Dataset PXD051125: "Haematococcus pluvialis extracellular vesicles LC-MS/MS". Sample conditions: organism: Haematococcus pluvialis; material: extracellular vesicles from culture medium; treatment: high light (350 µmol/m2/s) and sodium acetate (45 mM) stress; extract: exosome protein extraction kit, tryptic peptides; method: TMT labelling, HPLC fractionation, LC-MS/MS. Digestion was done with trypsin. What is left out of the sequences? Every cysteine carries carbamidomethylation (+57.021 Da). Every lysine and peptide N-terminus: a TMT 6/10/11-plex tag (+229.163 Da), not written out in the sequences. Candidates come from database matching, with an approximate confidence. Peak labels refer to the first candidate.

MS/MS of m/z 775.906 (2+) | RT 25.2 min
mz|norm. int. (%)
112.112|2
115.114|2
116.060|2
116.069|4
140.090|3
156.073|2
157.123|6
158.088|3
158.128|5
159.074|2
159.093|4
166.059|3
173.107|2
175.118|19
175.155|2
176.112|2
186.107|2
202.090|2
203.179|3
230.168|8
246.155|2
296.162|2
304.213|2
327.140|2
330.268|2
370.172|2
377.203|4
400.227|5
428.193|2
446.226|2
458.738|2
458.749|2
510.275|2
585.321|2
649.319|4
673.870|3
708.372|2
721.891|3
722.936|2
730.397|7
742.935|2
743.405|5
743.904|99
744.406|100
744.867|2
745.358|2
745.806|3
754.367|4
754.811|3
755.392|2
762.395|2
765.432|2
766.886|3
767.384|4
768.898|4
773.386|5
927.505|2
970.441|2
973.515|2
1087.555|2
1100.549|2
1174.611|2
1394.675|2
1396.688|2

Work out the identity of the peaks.
175.118: y1
246.155: y2
973.515: y9
1087.555: y11
1174.611: y12
377.203: b1
649.319: b5
762.395: b6
446.226: b2-H2O
744.406: b6-H2O
743.904: prec-CH4SO 2+
766.886: prec-H2O 2+
767.384: prec-NH3 2+
230.168: tag ion

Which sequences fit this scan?
M[+15.9949]SGGALTAEELAR [99%]

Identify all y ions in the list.
y1, y2, y9, y11 and y12.

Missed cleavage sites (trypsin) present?
No, none.

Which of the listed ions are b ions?
b1, b5 and b6.